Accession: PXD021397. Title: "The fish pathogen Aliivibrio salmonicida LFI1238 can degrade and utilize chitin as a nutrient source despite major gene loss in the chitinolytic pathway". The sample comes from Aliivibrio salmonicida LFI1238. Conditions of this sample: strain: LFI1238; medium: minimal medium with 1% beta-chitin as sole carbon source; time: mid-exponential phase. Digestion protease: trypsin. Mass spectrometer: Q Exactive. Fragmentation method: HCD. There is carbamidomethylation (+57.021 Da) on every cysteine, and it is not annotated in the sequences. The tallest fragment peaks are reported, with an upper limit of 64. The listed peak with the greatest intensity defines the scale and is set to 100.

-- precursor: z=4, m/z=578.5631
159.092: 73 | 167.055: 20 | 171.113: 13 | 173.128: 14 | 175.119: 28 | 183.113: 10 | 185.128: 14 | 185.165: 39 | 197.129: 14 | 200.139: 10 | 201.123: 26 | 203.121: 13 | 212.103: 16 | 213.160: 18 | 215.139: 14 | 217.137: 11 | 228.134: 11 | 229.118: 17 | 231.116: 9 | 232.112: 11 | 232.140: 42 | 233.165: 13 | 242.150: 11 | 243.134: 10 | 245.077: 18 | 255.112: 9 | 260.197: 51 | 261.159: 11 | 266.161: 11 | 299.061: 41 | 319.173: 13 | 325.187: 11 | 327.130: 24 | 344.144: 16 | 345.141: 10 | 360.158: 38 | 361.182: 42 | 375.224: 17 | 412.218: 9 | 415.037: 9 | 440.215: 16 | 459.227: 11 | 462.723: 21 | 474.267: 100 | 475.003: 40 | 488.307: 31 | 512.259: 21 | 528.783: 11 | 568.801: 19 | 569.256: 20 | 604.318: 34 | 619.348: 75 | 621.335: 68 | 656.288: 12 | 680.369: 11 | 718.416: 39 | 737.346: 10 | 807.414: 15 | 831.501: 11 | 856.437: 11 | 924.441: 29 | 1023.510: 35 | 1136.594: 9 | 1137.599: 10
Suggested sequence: KHTDVVDEVLAASDLVMLDIK
ID confidence: 0.99
Calculated monoisotopic mass: 2310.2141 Da
Precursor mass error: +4.0 ppm
Matched intensity: 35%
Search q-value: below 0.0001
Precursor neutral mass: 2310.223 Da
Matched peaks:
159.092: 73 "unassigned" | 167.055: 20 "unassigned" | 171.113: 13 "unassigned" | 173.128: 14 "unassigned" | 175.119: 28 "unassigned" | 183.113: 10 "unassigned" | 185.128: 14 "unassigned" | 185.165: 39 "unassigned" | 197.129: 14 "unassigned" | 200.139: 10 "unassigned" | 201.123: 26 "unassigned" | 203.121: 13 "unassigned" | 212.103: 16 "unassigned" | 213.160: 18 "unassigned" | 215.139: 14 "unassigned" | 217.137: 11 "unassigned" | 228.134: 11 "unassigned" | 229.118: 17 "unassigned" | 231.116: 9 "unassigned" | 232.112: 11 "unassigned" | 232.140: 42 "unassigned" | 233.165: 13 "unassigned" | 242.150: 11 "unassigned" | 243.134: 10 "unassigned" | 245.077: 18 "unassigned" | 255.112: 9 "unassigned" | 260.197: 51 "y2+" | 261.159: 11 "unassigned" | 266.161: 11 "b2+" | 299.061: 41 "unassigned" | 319.173: 13 "unassigned" | 325.187: 11 "unassigned" | 327.130: 24 "unassigned" | 344.144: 16 "internal VDE" | 345.141: 10 "internal AASD" | 360.158: 38 "internal MLD" | 361.182: 42 "unassigned" | 375.224: 17 "y3+" | 412.218: 9 "unassigned" | 415.037: 9 "unassigned" | 440.215: 16 "unassigned" | 459.227: 11 "internal DLVM" | 462.723: 21 "b8++" | 474.267: 100 "unassigned" | 475.003: 40 "unassigned" | 488.307: 31 "y4+" | 512.259: 21 "b9++" | 528.783: 11 "unassigned" | 568.801: 19 "b10++" | 569.256: 20 "unassigned" | 604.318: 34 "b11++" | 619.348: 75 "y5+" | 621.335: 68 "unassigned" | 656.288: 12 "unassigned" | 680.369: 11 "b6+" | 718.416: 39 "y6+" | 737.346: 10 "unassigned" | 807.414: 15 "unassigned" | 831.501: 11 "y7+" | 856.437: 11 "unassigned" | 924.441: 29 "b8+" | 1023.510: 35 "b9+" | 1136.594: 9 "b10+" | 1137.599: 10 "b10+ M+1"
Likely also present: DPNLESVGNWFLEGR (3+), giving y1+ 175.119 | y2+ 232.140 | b3+ 327.130 | y3+ 361.182 | b4+ 440.215 | y4+ 474.267 | b5+ 569.256 | y5+ 621.335 | b6+ 656.288 | y6+ 807.414